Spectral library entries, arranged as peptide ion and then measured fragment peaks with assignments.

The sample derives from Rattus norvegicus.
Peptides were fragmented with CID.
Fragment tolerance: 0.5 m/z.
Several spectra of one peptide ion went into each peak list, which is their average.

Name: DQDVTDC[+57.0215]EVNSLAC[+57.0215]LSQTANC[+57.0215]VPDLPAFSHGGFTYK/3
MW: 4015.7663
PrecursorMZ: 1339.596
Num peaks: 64
662.90 12 y12(2+)
769.10 100 y14(2+)
770.20 23
818.60 18 y15(2+)
896.50 11 y8
955.60 18 y17(2+)
1041.60 17 y19(2+)
1042.40 16
1049.80 14
1062.40 9 b9
1105.60 9 y20(2+)
1149.10 16 y21(2+)
1150.20 19
1205.80 13 y22(2+)
1211.60 30 y11
1212.60 18 y11 13C
1230.80 9
1233.10 10
1248.80 9
1259.40 17
1276.80 9 y23-H2O(2+)
1277.80 12
1285.70 45 y23(2+)
1286.80 32
1287.60 21
1290.90 10
1297.60 11
1299.30 11
1303.80 23
1304.50 29
1305.20 24
1307.00 11
1308.40 25
1309.30 12
1310.40 11
1313.00 33
1313.80 49
1316.50 22
1317.60 29
1318.60 19
1320.60 60
1321.70 93
1322.80 42
1324.60 22 y12
1326.20 25
1326.90 17
1421.30 14 y26(2+)
1422.10 12
1430.40 9
1447.60 14 b13
1478.00 21
1478.90 38
1480.00 10
1527.90 13 y28(2+)
1536.60 21 y14
1537.60 15 y14 13C
1663.90 9
1673.30 22 b30(2+)
1729.90 12 y31(2+)
1730.50 19 b32(2+)
1780.40 39 y32(2+)
1781.30 36
1782.00 21
1936.70 9
Conf.: 99%